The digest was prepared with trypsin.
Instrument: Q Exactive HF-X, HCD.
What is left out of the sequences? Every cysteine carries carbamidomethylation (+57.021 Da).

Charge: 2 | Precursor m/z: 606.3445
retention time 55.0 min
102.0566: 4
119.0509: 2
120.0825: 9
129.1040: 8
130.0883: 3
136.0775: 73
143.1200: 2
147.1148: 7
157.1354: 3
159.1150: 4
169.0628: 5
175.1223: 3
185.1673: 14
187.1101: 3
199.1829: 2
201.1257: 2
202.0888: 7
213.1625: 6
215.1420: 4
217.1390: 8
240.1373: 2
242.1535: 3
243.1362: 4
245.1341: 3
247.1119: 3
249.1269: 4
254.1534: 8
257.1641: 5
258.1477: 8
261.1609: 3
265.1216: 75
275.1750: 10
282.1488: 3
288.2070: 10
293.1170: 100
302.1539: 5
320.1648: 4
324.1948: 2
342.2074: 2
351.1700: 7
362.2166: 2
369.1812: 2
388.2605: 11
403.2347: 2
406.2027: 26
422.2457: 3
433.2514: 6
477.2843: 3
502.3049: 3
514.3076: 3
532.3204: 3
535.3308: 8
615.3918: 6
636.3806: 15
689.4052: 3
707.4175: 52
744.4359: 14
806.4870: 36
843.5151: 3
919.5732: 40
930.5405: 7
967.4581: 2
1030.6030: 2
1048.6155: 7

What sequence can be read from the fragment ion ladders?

The precursor sits at m/z 606.3445 with charge 2+, so the neutral mass is 1210.674 Da.

The y ions, taken from the C-terminus, build up from water plus a proton (19.018):
y1 147.1148: +128.0970 = K
y2 275.1750: +128.0602 = Q
y3 388.2605: +113.0855 = L/I
y4 535.3308: +147.0703 = F
y5 636.3806: +101.0498 = T
y6 707.4175: +71.0369 = A
y7 806.4870: +99.0695 = V
y8 919.5732: +113.0862 = L/I
y9 1048.6155: +129.0423 = E
Last y ion to whole peptide (MH+): 163.07 = Y

From the N-terminus, the b series, with one proton (1.007) as its origin:
b2 293.1170: +292.1097 = a gap that may be E + Y (this step gives no order)
b3 406.2027: +113.0857 = L/I

The matched peptide reads YELVATFLQK and has a calculated mass of 1210.660 Da. Note that the steps do not separate L from I.

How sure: 99%
Identified fragments: 102.0566 [Imm-E], 120.0825 [Imm-F], 129.1040 [y1-H2O], 130.0883 [y1-NH3], 136.0775 [Imm-Y], 147.1148 [y1], 185.1673 [int. LV-CO], 213.1625 [int. LV], 215.1420 [int. EL-CO], 242.1535 [int. LQ], 243.1362 [int. EL], 249.1269 [int. TF], 257.1641 [y2-H2O], 258.1477 [y2-NH3], 261.1609 [int. FL], 265.1216 [a2], 275.1750 [y2], 293.1170 [b2], 302.1539 [int. ATF-H2O], 320.1648 [int. ATF], 324.1948 [int. ELV-H2O], 342.2074 [int. ELV], 388.2605 [y3], 406.2027 [b3], 433.2514 [int. ATFL], 535.3308 [y4], 636.3806 [y5], 689.4052 [y6-H2O], 707.4175 [y6], 806.4870 [y7], 919.5732 [y8], 1030.6030 [y9-H2O], 1048.6155 [y9]